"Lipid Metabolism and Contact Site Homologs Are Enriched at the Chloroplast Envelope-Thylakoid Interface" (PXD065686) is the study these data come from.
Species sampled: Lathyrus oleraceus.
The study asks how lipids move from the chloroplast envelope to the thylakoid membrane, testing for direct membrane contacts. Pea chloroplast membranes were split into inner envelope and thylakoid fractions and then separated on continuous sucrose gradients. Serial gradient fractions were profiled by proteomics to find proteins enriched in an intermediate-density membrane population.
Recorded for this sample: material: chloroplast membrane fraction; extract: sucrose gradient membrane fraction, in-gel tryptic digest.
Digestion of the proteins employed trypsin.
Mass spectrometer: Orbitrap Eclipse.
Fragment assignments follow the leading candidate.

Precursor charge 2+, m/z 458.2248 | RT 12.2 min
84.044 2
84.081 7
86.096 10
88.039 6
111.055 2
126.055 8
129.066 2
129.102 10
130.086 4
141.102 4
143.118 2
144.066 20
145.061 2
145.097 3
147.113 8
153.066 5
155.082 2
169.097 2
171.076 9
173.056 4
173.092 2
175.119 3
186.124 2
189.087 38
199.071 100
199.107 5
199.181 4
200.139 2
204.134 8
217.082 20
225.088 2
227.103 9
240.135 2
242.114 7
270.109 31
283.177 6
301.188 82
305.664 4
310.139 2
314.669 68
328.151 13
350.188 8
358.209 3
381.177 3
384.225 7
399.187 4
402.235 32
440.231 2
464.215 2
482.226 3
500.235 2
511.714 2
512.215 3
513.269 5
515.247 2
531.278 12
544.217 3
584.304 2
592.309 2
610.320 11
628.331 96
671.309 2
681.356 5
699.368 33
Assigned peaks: 147.113 (y1 +K), 204.134 (y2 +G), 301.188 (y3 +P), 402.235 (y4 +T), 531.278 (y5 +E), 628.331 (y6 +P), 314.669 (y6^2+), 699.368 (y7 +A), 350.188 (y7^2+), 217.082 (b2 +DT), 129.102 (y1-18), 130.086 (y1-17), 186.124 (y2-18), 283.177 (y3-18), 384.225 (y4-18), 513.269 (y5-18), 610.320 (y6-18), 305.664 (y6-18^2+), 681.356 (y7-18), 199.071 (b2-18), 270.109 (b3-18), 88.039 (a1), 189.087 (a2), 141.102 (int AP-28), 145.097 (int TA-28), 155.082 (int PG), 169.097 (int AP), 173.092 (int TA), 199.107 (int TP), 227.103 (int PE), 310.139 (int PET-18), 328.151 (int PET), 399.187 (int TAPE), 482.226 (int PETPG), 84.044 (imm E-18), 84.081 (imm K-17)
Possible peptides:
1) DTAPETPGK (0.99)
PTMs: none
Intensity explained: 85%
Backbone bonds with an ion: 7 of 8
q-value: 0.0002
Neutral mass: 914.435 Da
Order not fixed by the main ion series: D1-T2